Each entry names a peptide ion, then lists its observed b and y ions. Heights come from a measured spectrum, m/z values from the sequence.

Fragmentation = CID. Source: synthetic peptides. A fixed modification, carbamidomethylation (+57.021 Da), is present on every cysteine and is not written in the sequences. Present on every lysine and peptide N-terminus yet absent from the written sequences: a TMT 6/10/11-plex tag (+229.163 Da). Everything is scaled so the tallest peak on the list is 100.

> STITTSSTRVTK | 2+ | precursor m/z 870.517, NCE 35
(317.202, 22) b1
(376.276, 100) y1
(418.250, 59) b2
(460.790, 8) y6++
(477.323, 19) y2
(531.334, 46) b3
(554.830, 17) y8++
(576.392, 19) y3
(582.825, 23) b9++
(605.354, 9) y9++
(632.382, 27) b4
(661.896, 14) y10++
(682.883, 13) b11++
(712.420, 28) y11++
(732.493, 22) y4
(733.429, 47) b5
(820.461, 49) b6
(833.541, 31) y5
(907.493, 9) b7
(920.573, 21) y6
(1007.605, 45) y7
(1008.541, 21) b8
(1108.652, 50) y8
(1164.642, 9) b9
(1209.700, 79) y9
(1263.711, 15) b10
(1322.784, 32) y10
(1364.758, 41) b11
(1423.832, 15) y11

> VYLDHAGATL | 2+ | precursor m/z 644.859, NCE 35
(233.150, 3) y2
(329.239, 3) b1
(429.240, 55) b5++
(432.245, 5) y5
(464.758, 28) b6++
(492.302, 3) b2
(493.269, 61) b7++
(528.787, 100) b8++
(569.304, 10) y6
(579.311, 73) b9++
(605.386, 4) b3
(684.331, 1) y7
(720.413, 29) b4
(857.472, 30) b5
(928.509, 10) b6
(960.479, 3) y9
(985.530, 2) b7
(1056.568, 2) b8

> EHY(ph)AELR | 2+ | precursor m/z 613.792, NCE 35
(175.119, 5) y1
(288.203, 69) y2
(359.213, 23) b1
(366.160, 2) y5++
(405.673, 7) b4++
(417.246, 4) y3
(434.689, 3) y6++
(470.194, 48) b5++
(488.283, 3) y4
(496.272, 8) b2
(526.736, 13) b6++
(731.312, 7) y5
(739.301, 6) b3
(810.339, 11) b4
(868.371, 23) y6
(939.381, 100) b5
(1052.465, 31) b6

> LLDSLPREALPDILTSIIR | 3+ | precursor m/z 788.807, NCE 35
(343.254, 7) b1
(401.287, 1) y3
(456.338, 8) b2
(488.319, 2) y4
(512.821, 6) b7++
(514.311, 4) y9++
(570.853, 8) y10++
(571.365, 49) b3
(577.343, 6) b8++
(589.367, 9) y5
(606.372, 2) y11++
(612.861, 5) b9++
(658.397, 11) b4
(669.403, 10) b10++
(670.893, 5) y12++
(702.451, 19) y6
(717.930, 8) b11++
(748.943, 7) y13++
(771.481, 28) b5
(775.443, 41) b12++
(797.470, 4) y14++
(815.535, 24) y7
(831.985, 8) b13++
(854.012, 3) y15++
(868.534, 2) b6
(888.527, 9) b14++
(897.528, 100) y16++
(930.562, 4) y8
(939.051, 5) b15++
(955.041, 8) y17++
(982.567, 6) b16++
(1011.583, 12) y18++
(1024.635, 2) b7
(1027.615, 13) y9
(1039.109, 5) b17++
(1095.651, 10) b18++
(1140.699, 3) y10
(1153.678, 1) b8
(1211.736, 3) y11
(1224.715, 1) b9
(1340.778, 2) y12

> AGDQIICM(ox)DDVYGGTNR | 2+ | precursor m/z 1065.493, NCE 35
(473.256, 100) b3
(601.314, 25) b4
(667.316, 12) y6
(714.398, 38) b5
(766.384, 100) y7
(827.482, 38) b6
(881.411, 75) y8
(987.513, 12) b7
(1249.575, 38) b9
(1303.504, 12) y11
(1364.602, 50) b10
(1416.588, 12) y12
(1463.671, 12) b11
(1626.734, 12) b12
(1657.731, 38) y14